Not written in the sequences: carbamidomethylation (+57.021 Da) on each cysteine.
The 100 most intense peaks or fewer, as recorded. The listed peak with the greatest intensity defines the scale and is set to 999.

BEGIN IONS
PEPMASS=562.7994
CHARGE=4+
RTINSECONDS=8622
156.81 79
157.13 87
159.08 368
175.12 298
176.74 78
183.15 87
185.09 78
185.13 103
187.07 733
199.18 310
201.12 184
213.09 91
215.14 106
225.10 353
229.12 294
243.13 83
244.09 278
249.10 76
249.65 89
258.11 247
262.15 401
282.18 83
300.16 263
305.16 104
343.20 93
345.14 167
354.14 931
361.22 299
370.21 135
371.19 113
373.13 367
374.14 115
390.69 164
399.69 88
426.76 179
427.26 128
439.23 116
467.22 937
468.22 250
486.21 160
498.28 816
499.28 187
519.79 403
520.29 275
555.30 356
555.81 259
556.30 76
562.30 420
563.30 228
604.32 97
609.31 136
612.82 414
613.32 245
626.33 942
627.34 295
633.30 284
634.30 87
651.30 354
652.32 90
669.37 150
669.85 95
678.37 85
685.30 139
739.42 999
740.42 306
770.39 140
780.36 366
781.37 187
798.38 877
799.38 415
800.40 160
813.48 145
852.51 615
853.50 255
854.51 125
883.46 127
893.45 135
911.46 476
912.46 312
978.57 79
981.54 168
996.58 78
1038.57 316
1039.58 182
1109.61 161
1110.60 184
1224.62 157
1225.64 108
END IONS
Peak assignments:
m/z 175.12: y1+
m/z 262.15: y2+
m/z 361.22: y3+
m/z 498.28: y4+
m/z 249.65: y4++
m/z 626.33: y5+
m/z 739.42: y6+
m/z 370.21: y6++
m/z 852.51: y7+
m/z 426.76: y7++
m/z 981.54: y8+
m/z 1038.57: y9+
m/z 519.79: y9++
m/z 1109.61: y10+
m/z 555.30: y10++
m/z 1224.62: y11+
m/z 612.82: y11++
m/z 669.37: y12++
m/z 225.10: b2+
m/z 354.14: b3+
m/z 467.22: b4+
m/z 651.30: b6+
m/z 798.38: b7+
m/z 399.69: b7++
m/z 911.46: b8+
m/z 343.20: y3-H2O+
m/z 609.31: y5-NH3+
m/z 305.16: y5-NH3++
m/z 633.30: b6-H2O+
m/z 780.36: b7-H2O+
m/z 390.69: b7-H2O++
m/z 893.45: b8-H2O+
m/z 439.23: a4+
m/z 883.46: a8+
m/z 159.08: int DA-CO
m/z 185.09: int PS
m/z 187.07: int DA
m/z 201.12: int ID-CO
m/z 215.14: int EL-CO
m/z 229.12: int ID
m/z 243.13: int EL
m/z 244.09: int DAG
m/z 258.11: int AGE
m/z 300.16: int IDA
m/z 371.19: int AGEL
m/z 373.13: int DAGE
m/z 374.14: int DAGE iso1
m/z 427.26: y7++ iso1
m/z 468.22: b4+ iso1
m/z 499.28: y4+ iso1
m/z 520.29: y9++ iso1
m/z 555.81: y10++ iso1
m/z 627.34: y5+ iso1
m/z 634.30: b6-H2O+ iso1
m/z 740.42: y6+ iso1
m/z 799.38: b7+ iso1
m/z 853.50: y7+ iso1
m/z 854.51: y7+ iso2
m/z 912.46: b8+ iso1
m/z 1039.58: y9+ iso1
Proposed sequence: SHELPSFLIDAGELLQHVSR
Assignment confidence: 0.99
Molecular formula: C100H158N28O31; Calculated monoisotopic mass: 2247.1648 Da; Intensity explained: 83%; Cleavages seen: 17 of 19; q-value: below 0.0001; Protein: RES domain-containing protein (Rmet_2362, Q1LKT7); Protein positions: 2-21; Precursor neutral mass: 2247.168 Da; Stretches of unproven order: S1-H2, P5-S6

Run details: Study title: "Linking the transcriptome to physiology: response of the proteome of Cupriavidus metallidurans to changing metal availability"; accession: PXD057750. The sample analysed here came from Cupriavidus metallidurans CH34. Sample details: medium: Tris-buffered mineral salt medium with sodium gluconate. Cleaved with trypsin. Instrument = Orbitrap Exploris 480; fragmentation = HCD.